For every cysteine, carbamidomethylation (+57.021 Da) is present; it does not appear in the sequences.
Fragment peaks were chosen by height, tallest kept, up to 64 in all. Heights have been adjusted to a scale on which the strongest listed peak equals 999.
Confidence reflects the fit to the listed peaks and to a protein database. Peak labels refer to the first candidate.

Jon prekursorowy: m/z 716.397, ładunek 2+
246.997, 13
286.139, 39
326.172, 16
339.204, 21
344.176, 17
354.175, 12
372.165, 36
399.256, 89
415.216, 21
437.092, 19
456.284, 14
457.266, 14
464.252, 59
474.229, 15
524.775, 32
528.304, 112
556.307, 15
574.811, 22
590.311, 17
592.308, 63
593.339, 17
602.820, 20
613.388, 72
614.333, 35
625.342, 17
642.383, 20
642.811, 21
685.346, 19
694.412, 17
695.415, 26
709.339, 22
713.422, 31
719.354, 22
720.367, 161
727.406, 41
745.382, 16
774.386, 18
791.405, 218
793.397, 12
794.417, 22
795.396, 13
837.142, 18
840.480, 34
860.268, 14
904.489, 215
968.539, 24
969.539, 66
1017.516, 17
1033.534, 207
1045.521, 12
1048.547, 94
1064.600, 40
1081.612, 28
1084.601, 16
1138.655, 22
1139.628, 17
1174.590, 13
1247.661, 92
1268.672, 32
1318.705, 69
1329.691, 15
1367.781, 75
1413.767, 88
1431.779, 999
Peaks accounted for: y4 (464.252), y5 +Q (592.308), y6 +Q (720.367), y7 +A (791.405), y8 +I (904.489), y9 +E (1033.534), y10 +K[+86.0368] (1247.661), y11 +A (1318.705), b3 +LAK[+86.0368] (399.256), b4 +E (528.304), b7 +IAQ (840.480), b8 +Q (968.539), b9 +L (1081.612), b10 +G (1138.655), y7-64 (727.406), y7-17 (774.386), y9-64 (969.539), b6-18 (694.412), b9-17 (1064.600), precursor (1431.779), int AK[+86.0368]E (415.216), int K[+86.0368]EI (457.266)
Interpretation: LAK[+86.0368]EIAQQLGM[+15.9949]K (fairly confident, 90%)
Formula: C62H110N16O20S
Intensity explained: 71%
From protein: NADH dehydrogenase [ubiquinone] 1 alpha subcomplex subunit 10, mitochondrial (Ndufa10, Q99LC3)
Observed mass: 1430.779 Da
Residues whose order the peaks leave open: M11-K12

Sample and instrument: This sample is of Mus musculus origin. The study asks whether protein lactylation drives the transition from acute kidney injury to chronic kidney disease in mice. Severe and moderate ischemic AKI models (35 or 25 min bilateral renal ischemia) were compared, and the lactylome of kidney tissue was profiled over time after injury. Conditions of this sample: material: kidney. The protein sample was treated with trypsin for digestion. The instrument in this experiment was timsTOF Pro. Where isotope peaks gave a fragment's charge, it was converted to its singly charged m/z.